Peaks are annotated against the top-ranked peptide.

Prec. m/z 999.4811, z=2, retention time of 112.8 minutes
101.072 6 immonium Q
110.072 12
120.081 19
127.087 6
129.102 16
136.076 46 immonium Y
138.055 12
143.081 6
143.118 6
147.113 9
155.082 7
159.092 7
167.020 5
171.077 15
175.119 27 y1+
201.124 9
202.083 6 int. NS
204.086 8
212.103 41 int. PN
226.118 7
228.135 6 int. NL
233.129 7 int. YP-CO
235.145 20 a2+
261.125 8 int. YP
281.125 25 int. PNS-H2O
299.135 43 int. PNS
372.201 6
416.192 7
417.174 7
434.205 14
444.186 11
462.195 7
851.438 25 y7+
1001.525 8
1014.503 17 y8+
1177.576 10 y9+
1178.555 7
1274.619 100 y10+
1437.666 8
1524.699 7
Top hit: YVPNSYPYYGTNLYQR, probability 0.90
Monoisotopic mass: 1996.9319 Da
Precursor mass error: +7.9 ppm
Order not fixed by the main ion series: Y1-Y6, G10-Q15

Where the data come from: Organism(s): Homo sapiens. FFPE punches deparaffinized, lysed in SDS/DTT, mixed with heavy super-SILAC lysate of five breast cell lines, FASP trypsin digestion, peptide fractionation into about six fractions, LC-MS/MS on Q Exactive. Experimental condition: material: breast tumour tissue (FFPE) spiked with super-SILAC mix. Spectra were acquired by HCD fragmentation.